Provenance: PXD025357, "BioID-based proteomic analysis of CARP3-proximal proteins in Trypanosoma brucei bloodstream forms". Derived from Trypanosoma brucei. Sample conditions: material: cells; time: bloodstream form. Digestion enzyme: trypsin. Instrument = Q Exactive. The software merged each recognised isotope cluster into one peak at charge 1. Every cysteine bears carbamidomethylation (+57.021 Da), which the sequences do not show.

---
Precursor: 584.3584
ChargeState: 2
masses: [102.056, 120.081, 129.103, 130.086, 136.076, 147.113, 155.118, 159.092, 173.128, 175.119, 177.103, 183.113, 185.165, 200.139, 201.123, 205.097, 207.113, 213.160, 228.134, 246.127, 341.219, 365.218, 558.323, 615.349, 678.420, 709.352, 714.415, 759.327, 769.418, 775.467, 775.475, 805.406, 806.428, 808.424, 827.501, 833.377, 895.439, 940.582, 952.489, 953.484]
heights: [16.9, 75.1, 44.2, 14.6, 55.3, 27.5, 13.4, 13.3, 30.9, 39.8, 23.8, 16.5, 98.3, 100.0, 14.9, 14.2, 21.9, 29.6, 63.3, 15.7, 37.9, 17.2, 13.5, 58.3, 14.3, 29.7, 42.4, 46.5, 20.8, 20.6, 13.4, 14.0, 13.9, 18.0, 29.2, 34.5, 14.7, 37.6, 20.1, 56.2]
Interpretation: NILLVGPTGVGK, almost certain, 99%
Modified residues: none | Molecular formula: C53H94N14O15 | Error: -0.1 ppm | Share of listed intensity explained: 37% | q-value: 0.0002 | Protein match: ATP-dependent protease ATPase subunit HslU2 (HslU2, Q382V8) | Taxon: Trypanosoma brucei | Observed mass: 1166.702 Da | Order not fixed by the main ion series: N1-I2, P7-G11
Peak identities:
* 147.11 = y1
* 558.32 = y6
* 615.35 = y7
* 714.42 = y8
* 827.50 = y9
* 940.58 = y10
* 228.13 = b2
* 341.22 = b3
* 129.10 = y1-H2O
* 130.09 = y1-NH3
* 200.14 = a2